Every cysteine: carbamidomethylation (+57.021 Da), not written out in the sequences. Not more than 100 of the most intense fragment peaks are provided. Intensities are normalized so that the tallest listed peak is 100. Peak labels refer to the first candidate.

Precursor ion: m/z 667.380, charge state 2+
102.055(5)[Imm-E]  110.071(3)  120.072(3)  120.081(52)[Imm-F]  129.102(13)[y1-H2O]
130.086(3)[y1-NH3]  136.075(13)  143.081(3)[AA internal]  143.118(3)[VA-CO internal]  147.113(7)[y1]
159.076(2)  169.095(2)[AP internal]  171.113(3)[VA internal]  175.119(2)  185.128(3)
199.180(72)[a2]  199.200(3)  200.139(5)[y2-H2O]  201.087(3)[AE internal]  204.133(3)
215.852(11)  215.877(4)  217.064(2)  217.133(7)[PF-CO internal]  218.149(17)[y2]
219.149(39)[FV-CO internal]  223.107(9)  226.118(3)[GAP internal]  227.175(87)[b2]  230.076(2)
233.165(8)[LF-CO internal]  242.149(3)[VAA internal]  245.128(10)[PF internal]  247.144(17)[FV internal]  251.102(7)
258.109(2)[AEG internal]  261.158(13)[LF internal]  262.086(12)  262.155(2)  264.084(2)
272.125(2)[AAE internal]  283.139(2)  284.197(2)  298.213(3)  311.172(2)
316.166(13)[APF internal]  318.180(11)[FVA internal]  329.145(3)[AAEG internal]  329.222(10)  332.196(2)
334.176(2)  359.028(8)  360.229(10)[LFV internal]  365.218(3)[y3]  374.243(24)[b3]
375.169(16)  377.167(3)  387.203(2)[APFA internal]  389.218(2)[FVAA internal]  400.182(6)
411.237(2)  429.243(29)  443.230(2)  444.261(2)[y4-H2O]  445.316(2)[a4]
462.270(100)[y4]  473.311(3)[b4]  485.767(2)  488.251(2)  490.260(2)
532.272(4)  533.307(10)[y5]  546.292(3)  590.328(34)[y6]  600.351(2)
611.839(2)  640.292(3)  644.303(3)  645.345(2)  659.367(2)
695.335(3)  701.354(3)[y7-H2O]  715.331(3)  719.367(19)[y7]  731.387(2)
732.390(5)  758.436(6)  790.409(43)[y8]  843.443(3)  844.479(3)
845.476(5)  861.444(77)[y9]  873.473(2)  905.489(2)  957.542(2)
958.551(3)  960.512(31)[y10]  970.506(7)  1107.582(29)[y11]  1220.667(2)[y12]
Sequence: ILFVAAEGAPFAK (confident, 99%)
Theoretical neutral mass: 1332.7442 Da
Matched intensity: 77%
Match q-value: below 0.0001
Species: Streptococcus mutans
Observed mass: 1332.745 Da
Residues the ladder does not order: none

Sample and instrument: Sample source (organism): Streptococcus mutans serotype C. Sample conditions: material: cytoplasmic membrane; medium: Terleckyj defined medium; genotype: sfp deletion. For digestion, trypsin was used. Instrument used: Q Exactive HF.